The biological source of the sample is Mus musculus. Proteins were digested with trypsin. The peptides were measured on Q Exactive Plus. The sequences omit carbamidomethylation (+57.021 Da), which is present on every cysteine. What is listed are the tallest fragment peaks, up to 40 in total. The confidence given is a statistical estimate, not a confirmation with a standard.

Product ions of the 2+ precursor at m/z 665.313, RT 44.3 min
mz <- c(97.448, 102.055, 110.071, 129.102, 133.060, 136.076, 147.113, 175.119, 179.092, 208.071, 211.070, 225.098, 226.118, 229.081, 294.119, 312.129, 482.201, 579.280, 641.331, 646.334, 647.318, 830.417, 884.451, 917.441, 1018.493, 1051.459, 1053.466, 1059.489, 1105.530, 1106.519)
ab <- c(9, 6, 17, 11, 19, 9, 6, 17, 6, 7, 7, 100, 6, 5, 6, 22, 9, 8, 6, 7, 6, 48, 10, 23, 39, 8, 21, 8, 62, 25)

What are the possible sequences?
1. SHSTSPSPVSMGR | 99%

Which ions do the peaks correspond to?
m/z 110.071: H immonium
m/z 175.119: y1
m/z 225.098: b2
m/z 294.119: b3-18
m/z 312.129: b3
m/z 482.201: b5-18
m/z 646.334: y6
m/z 830.417: y8
m/z 917.441: y9
m/z 1018.493: y10
m/z 1105.530: y11

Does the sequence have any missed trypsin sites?
Count: 0.

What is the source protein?
Neuronal tyrosine-phosphorylated phosphoinositide-3-kinase adapter 2 (Nyap2, Q8BM65), residues 461 to 473.

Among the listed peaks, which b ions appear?
b2 and b3.